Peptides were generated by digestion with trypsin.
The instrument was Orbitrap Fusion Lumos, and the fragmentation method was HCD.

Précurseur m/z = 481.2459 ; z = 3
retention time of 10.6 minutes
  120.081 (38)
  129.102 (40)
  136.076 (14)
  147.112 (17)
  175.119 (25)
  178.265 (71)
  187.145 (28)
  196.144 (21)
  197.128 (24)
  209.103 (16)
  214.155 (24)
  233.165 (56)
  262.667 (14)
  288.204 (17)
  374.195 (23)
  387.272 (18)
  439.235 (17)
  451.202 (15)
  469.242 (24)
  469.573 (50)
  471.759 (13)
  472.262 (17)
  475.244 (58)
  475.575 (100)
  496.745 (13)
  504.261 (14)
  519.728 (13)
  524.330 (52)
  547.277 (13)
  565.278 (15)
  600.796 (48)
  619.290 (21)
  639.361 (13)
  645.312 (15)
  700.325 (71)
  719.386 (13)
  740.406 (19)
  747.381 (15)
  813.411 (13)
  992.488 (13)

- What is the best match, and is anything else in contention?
  1) QIAHDHTDHVIR 0.99

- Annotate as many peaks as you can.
  175.12,y1 +R
288.20,y2 +I
387.27,y3 +V
524.33,y4 +H
262.67,y4(2+)
639.36,y5 +D
740.41,y6 +T
439.24,y7(2+) +H
992.49,y8 +D
496.75,y8(2+)
600.80,y10(2+) +AH
565.28,b5
519.73,b9-NH3(2+)
214.16,a2
475.24,precursor-H2O(3+)
475.58,precursor-NH3(3+)
209.10,int(AH)

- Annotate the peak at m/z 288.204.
  m/z 288.204 is assigned as y2, that is, the last 2 residues (IR), charge 1+.

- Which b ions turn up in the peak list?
  b5.

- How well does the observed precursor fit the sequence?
  The calculated m/z is 481.2480, so the error is -4.4 ppm.

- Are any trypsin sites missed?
  No site was missed.